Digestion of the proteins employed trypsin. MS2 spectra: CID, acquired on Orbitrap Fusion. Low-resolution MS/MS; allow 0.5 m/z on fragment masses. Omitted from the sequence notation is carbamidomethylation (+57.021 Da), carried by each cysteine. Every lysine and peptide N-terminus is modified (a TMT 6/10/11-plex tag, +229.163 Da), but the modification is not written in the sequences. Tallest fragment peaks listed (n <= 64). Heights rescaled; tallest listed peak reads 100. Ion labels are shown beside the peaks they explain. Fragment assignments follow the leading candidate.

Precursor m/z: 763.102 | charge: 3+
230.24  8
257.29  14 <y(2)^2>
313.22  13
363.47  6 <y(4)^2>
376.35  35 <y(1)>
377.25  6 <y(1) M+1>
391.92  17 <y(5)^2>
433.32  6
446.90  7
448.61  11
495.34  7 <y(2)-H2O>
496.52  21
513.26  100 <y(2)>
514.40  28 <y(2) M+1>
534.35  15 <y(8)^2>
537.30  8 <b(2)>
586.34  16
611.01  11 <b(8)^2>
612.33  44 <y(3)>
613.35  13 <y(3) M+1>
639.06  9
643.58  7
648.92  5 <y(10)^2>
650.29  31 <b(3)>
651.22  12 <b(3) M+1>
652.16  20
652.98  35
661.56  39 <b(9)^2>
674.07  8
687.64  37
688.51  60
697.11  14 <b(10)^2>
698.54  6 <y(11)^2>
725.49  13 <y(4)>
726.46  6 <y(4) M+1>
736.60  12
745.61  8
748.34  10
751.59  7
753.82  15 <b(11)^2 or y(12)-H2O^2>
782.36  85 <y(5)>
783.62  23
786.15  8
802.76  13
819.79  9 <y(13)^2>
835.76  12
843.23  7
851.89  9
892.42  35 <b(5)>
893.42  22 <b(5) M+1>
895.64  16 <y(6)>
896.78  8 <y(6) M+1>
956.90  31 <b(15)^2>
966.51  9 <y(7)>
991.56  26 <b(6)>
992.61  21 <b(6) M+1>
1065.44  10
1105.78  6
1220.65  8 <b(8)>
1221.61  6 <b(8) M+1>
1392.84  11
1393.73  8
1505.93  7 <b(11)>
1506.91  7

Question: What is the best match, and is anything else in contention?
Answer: CFILEVNDTAIGLVHK
P(correct): 99%

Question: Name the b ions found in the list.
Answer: b2, b3, b5, b6, b8, b9, b10, b11 and b15.

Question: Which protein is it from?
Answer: Synapsin IIb (PAPYR_168, A0ABQ8UXV6), residues 273 to 288.